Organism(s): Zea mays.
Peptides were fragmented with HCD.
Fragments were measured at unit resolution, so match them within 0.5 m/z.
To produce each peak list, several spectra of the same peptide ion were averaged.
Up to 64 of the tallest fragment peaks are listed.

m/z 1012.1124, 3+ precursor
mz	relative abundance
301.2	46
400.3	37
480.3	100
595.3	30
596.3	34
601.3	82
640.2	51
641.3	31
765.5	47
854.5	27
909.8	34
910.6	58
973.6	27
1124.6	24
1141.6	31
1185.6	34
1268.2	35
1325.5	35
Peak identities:
mz,ion
301.2,b6(2+)
480.3,y4
595.3,y5
601.3,b6
640.2,y18(3+)
765.5,y7
909.8,y17(2+)
973.6,y9
Best match: SNDANVSSQDVVLDNSGQAC[Carbamidomethyl]AHAVDGM[Oxidation]TR
Chance of being right: 60%